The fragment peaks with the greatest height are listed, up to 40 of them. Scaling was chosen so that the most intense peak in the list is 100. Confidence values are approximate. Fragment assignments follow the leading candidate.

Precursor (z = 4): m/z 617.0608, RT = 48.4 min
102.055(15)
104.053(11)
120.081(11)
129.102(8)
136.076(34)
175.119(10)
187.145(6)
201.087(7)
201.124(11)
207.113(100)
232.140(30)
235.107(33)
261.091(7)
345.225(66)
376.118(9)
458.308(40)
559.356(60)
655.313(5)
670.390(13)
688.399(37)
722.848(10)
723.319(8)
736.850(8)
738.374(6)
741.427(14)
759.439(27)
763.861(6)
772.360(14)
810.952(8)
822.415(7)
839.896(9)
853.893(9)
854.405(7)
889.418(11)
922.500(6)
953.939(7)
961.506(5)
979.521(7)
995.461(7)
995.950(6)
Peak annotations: 175.119 [y_1], 232.140 [y_2], 345.225 [y_3], 458.308 [y_4], 559.356 [y_5], 688.399 [y_6], 759.439 [y_7], 922.500 [y_8], 979.521 [y_9], 235.107 [b_2], 772.360 [b_14²⁺], 853.893 [b_15²⁺], 889.418 [b_16²⁺], 953.939 [b_17²⁺], 670.390 [y_6-H2O], 741.427 [y_7-H2O], 961.506 [y_9-H2O], 995.461 [b_18-H2O²⁺], 995.950 [b_18-NH3²⁺], 207.113 [a_2], 822.415 [precursor³⁺], 201.087 [int(AE)], 261.091 [int(ME)], 376.118 [int(MED)], 102.055 [immonium E], 104.053 [immonium M], 120.081 [immonium F], 136.076 [immonium Y]
Proposed peptides: {"SFMEDLVHKAEQAGYAETLLGR": "high"}
Precursor error: +3.4 ppm
Intensity explained: 87%
Backbone bonds with an ion: 10 of 21
From protein: DNA polymerase I (polA, B2UNN5)
Location: 818-839
Species: Akkermansia muciniphila
Measured neutral mass: 2464.214 Da
Residues whose order the peaks leave open: S1-F2, M3-A13

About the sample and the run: The sample was obtained from Akkermansia muciniphila ATCC BAA-835. The proteins underwent trypsin digestion. The measurements used Orbitrap Exploris 480 as the mass spectrometer and HCD for fragmentation.